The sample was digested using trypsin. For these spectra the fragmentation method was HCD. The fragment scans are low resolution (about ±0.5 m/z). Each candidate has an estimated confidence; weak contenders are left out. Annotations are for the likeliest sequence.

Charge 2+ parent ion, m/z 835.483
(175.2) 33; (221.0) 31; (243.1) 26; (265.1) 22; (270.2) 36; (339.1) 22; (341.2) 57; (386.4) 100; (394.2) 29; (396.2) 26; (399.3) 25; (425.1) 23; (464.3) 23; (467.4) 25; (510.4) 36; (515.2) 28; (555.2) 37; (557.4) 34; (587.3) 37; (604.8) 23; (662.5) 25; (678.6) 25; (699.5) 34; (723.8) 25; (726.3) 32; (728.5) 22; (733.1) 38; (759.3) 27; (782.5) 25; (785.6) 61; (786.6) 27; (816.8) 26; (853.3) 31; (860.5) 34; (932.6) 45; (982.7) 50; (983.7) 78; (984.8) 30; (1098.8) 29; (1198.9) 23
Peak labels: 386.4: y4, 341.2: b4, 982.7: y10, 555.2: b6-H2O, 699.5: y7, 759.3: b8, 467.4: y5-H2O
Peptide call: AGLVMTDAIVTLVPAAK (strong)
PTMs: none
Calculated mass: 1668.9484 Da
Bonds covered: 5 of 16
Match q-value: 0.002
Organism: Deinococcus radiodurans
Neutral mass: 1668.951 Da
Residues whose order the peaks leave open: A1-V4, M5-D7, I9-V10, T11-V13, P14-K17